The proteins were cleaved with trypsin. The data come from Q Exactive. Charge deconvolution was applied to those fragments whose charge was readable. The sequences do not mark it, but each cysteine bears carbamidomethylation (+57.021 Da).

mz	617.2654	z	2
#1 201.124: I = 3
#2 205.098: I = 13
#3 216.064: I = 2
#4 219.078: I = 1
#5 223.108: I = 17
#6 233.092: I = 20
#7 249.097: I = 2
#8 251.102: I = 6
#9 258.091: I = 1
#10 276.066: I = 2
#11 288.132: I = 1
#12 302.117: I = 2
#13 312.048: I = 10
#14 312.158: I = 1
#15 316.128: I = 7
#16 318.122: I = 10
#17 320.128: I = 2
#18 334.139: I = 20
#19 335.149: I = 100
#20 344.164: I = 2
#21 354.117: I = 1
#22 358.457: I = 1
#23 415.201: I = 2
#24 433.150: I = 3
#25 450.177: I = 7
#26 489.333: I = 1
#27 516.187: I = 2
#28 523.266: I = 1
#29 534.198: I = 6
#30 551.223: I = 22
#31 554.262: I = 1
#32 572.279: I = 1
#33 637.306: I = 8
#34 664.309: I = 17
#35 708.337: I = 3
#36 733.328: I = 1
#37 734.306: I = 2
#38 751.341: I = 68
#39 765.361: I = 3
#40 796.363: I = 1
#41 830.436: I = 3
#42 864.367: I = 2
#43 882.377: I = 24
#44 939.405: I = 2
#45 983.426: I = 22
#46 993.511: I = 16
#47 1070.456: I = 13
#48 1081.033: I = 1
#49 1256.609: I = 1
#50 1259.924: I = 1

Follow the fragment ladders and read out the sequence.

With a charge of 2+, the precursor at m/z 617.2654 amounts to 1232.516 Da as a neutral molecule.

y-ion ladder, read starting at the C-terminus, from H2O plus a proton (19.018):
y2 335.149: +316.131 = a gap that could be C(+57.02) + R
y3 450.177: +115.028 = D
y4 551.223: +101.046 = T
y5 664.309: +113.086 = L/I
y6 751.341: +87.032 = S
y7 882.377: +131.036 = M
y8 983.426: +101.049 = T
y9 1070.456: +87.030 = S
MH+ minus the last y ion: 163.07 = Y

These steps get as far as YSTMSLTD[316.131 Da], leaving the gaps open. L is written for L/I.

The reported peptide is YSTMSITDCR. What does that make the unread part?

Gap 316.131 -> C(+57.02)R (316.132)
Its calculated mass is 1232.517 Da, and the precursor gives 1232.516.

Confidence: confident, 99%
Matched peaks:
SI internal 201.124
MS internal 219.078
a2+ 223.108
b2-H2O+ 233.092
b2+ 251.102
DC internal 276.066
STM-H2O internal 302.117
y2-NH3+ 318.122
STM internal 320.128
b3-H2O+ 334.139
y2+ 335.149
y3-NH3+ 433.150
y3+ 450.177
y4-NH3+ 534.198
y4+ 551.223
y5+ 664.309
y6-H2O+ 733.328
y6-NH3+ 734.306
y6+ 751.341
y7-H2O+ 864.367
y7+ 882.377
y8+ 983.426
y9+ 1070.456